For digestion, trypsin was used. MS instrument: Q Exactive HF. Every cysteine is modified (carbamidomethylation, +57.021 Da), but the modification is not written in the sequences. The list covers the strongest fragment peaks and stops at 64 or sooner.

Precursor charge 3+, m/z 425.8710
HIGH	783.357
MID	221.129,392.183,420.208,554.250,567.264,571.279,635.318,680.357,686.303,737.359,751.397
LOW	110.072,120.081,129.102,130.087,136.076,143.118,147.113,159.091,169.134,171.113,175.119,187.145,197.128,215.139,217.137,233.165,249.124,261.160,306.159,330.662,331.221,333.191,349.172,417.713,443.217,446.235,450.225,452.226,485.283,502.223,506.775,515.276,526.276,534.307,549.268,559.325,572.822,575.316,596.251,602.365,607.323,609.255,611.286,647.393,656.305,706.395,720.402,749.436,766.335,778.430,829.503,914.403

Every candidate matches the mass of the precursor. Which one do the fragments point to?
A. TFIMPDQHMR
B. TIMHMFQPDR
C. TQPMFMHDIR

Selected: A, TFIMPDQHMR. The counts of b and y ions that match are 9 for A, 2 for B and 1 for C.

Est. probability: 99%
Fragment annotation: imm. H at 110.072 | imm. F at 120.081 | y1 at 175.119 | a2 at 221.129 | internal FI-CO at 233.165 | b2 at 249.124 | internal FI at 261.160 | y2 at 306.159 | y6^2 at 392.183 | y3 at 443.217 | y4-NH3 at 554.250 | y4 at 571.279 | y5 at 686.303 | y6-NH3 at 766.335 | y6 at 783.357 | y7 at 914.403